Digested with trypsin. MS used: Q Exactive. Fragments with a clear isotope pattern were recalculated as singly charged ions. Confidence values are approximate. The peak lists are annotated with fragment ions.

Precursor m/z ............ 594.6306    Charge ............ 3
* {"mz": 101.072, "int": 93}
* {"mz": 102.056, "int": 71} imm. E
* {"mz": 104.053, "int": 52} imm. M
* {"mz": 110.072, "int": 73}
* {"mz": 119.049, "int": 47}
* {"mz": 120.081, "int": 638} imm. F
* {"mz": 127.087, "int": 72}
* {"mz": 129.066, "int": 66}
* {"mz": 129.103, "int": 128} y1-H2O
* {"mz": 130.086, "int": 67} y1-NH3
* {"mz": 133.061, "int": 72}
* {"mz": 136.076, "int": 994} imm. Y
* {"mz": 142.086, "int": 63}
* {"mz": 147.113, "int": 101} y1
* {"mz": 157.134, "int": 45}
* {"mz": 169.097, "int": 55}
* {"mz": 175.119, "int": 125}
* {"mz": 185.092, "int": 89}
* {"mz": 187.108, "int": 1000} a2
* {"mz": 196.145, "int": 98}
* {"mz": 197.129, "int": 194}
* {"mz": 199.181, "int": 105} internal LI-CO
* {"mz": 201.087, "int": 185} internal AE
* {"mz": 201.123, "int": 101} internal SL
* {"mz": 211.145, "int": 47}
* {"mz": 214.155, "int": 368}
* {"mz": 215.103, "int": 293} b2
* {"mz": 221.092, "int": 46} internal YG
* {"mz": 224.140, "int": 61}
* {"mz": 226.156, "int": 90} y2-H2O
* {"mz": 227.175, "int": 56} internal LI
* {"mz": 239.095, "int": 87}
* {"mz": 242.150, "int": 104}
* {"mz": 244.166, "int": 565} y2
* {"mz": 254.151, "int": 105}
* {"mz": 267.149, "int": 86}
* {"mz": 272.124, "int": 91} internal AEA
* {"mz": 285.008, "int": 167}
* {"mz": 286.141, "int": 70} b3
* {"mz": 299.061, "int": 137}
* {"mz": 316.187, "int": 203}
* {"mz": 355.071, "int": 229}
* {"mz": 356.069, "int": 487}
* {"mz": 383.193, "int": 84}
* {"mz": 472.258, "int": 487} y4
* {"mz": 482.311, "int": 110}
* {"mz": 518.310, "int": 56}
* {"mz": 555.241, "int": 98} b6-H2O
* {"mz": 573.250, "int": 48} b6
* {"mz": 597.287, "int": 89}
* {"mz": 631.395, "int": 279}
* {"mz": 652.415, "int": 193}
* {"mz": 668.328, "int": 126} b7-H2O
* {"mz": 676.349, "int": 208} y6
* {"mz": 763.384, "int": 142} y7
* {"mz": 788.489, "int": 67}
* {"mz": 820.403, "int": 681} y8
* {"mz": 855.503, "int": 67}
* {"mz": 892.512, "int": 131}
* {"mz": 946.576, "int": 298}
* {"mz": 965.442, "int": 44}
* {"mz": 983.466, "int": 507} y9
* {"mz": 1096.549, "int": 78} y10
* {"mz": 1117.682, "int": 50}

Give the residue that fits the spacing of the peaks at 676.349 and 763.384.
Here the gap is 87.035, a match for serine (S) with its residue mass of 87.032.

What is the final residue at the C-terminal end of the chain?
Lysine (K).

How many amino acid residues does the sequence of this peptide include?
Residues: 17.

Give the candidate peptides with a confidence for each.
DVAEASLIYGSGFPMPK
Estimated confidence: 99%

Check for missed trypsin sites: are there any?
There are none.

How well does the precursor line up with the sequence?
Calc. m/z 594.6308, error -0.3 ppm.

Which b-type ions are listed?
b2, b3 and b6.

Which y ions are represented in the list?
y1, y2, y4, y6, y7, y8, y9 and y10.